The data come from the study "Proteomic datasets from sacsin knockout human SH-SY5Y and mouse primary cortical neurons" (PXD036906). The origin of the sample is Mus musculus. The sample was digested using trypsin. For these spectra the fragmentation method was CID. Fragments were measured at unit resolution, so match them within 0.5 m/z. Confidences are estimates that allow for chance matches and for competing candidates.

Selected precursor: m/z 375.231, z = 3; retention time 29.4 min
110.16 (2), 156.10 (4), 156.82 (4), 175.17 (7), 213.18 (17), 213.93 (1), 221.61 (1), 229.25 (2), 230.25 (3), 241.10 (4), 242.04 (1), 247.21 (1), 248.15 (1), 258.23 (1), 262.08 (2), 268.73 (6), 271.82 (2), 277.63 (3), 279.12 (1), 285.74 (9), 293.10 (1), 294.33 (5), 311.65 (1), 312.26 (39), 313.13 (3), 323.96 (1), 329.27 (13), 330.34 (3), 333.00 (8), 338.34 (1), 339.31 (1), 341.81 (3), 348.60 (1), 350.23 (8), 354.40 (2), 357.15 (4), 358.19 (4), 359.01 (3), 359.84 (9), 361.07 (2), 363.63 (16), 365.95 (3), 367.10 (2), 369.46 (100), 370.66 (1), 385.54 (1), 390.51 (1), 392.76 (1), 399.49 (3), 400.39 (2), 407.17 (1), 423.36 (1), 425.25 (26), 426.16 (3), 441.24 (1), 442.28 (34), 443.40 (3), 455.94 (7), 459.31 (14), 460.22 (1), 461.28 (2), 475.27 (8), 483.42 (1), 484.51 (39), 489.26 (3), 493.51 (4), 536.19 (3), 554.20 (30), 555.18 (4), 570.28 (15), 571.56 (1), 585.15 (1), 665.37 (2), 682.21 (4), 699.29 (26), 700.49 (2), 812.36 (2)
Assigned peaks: 175.17 [y1], 312.26 [y2], 425.25 [y3], 213.18 [y3++], 554.20 [y4], 277.63 [y4++], 682.21 [y5], 329.27 [b1], 442.28 [b2], 570.28 [b3], 285.74 [b3++], 699.29 [b4], 350.23 [b4++], 812.36 [b5], 475.27 [b6++], 369.46 [precursor-H2O+++], 426.16 [y3 M+1], 443.40 [b2 M+1], 555.18 [y4 M+1], 700.49 [b4 M+1]
Call: [+229.1629]-VLQEIHR [98%]
PTMs: a TMT 6/10/11-plex tag on the N-terminus
Molecular formula: C47[13C]4H87N14[15N]O13
Calculated monoisotopic mass: 1122.6712 Da
Intensity explained: 64%
Bond coverage: 6 of 6
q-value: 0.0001
Precursor neutral mass: 1122.671 Da